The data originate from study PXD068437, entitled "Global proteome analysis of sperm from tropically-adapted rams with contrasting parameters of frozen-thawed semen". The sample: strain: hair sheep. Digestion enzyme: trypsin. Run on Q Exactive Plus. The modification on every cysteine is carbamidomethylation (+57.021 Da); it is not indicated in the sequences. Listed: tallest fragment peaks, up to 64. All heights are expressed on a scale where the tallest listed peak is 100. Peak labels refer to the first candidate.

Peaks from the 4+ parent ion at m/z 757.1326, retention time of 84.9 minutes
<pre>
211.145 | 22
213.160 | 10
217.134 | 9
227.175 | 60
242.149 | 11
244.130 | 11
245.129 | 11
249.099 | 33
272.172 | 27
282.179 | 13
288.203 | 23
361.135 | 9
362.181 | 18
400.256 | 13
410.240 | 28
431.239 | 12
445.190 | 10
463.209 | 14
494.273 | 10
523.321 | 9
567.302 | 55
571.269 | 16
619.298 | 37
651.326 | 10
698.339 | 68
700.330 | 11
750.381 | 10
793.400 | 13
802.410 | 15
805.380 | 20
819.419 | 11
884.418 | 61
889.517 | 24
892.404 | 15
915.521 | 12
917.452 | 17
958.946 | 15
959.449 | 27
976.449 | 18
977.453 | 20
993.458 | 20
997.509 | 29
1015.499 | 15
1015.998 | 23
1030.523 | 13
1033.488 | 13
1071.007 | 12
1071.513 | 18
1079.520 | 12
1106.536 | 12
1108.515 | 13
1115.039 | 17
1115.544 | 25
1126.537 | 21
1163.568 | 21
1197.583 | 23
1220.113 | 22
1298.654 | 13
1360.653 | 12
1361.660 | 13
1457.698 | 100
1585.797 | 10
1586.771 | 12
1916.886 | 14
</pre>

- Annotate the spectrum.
  y2 = 272.172, y5 = 567.302, y6 = 698.339, y7 = 884.418, y8 = 997.509, y9 = 1126.537, y10 = 1197.583, y11 = 1360.653, y12 = 1457.698, y13 = 1585.797, y13++ = 793.400, y16 = 1916.886, y16++ = 958.946, y17++ = 1015.499, y18++ = 1079.520, y19++ = 1115.039, y21++ = 1220.113, b2 = 227.175, y9-H2O = 1108.515, y18-NH3++ = 1071.007, y19-NH3++ = 1106.536, internal PL = 211.145, internal QI = 242.149, internal DK = 244.130, internal PLA = 282.179, internal ASSD = 361.135, internal PLAQ = 410.240, internal ISED = 445.190, internal PLAQI = 523.321, y16++ isotope = 959.449, y17++ isotope = 1015.998, y18-NH3++ isotope = 1071.513, y19++ isotope = 1115.544, y11 isotope = 1361.660

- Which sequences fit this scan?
  LLASSDPLAQISEDKPYAELWMGTHPR
Confidence: confident
Other contenders: none found

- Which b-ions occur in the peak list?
  b2.

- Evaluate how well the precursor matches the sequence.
  Calc. m/z 757.1327, error -0.1 ppm.